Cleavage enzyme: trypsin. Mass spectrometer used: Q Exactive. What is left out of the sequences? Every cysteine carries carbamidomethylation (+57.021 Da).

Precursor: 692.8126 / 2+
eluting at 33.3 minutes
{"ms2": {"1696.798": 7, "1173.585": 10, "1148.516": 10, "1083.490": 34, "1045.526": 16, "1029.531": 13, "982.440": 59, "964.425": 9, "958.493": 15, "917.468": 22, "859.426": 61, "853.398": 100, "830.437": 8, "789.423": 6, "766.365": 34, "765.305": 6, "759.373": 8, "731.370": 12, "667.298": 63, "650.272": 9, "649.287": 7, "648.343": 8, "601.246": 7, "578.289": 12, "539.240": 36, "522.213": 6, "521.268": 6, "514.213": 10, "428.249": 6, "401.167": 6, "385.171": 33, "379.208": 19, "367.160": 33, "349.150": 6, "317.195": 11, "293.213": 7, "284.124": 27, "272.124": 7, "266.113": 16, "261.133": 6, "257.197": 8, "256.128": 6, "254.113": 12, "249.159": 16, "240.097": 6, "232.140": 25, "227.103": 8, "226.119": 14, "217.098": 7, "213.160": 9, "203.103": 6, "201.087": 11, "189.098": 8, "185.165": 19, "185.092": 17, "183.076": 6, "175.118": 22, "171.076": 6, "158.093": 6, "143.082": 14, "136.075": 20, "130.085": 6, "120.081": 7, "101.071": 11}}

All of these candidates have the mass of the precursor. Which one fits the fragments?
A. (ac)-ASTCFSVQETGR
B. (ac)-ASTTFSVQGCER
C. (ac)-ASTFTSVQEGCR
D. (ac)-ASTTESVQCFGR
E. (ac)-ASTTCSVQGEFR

Answer: D, (ac)-ASTTESVQCFGR.

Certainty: 99%
Fragment annotation: 101.071 imm(Q), 120.081 imm(F), 158.093 y1-NH3, 175.118 y1, 183.076 b2-H2O, 185.092 int(TT-H2O), 201.087 b2, 203.103 int(TT), 232.140 y2, 284.124 b3-H2O, 379.208 y3, 385.171 b4-H2O, 514.213 b5-H2O, 522.213 y4-NH3, 539.240 y4, 601.246 b6-H2O, 650.272 y5-NH3, 667.298 y5, 766.365 y6, 853.398 y7, 964.425 y8-H2O, 982.440 y8, 1083.490 y9
Probably mixed in: ATALAVPTNDSAVR, charge 2, m/z 693.37; its peaks: 428.249 b5, 859.426 y8, 958.493 y9, 1029.531 y10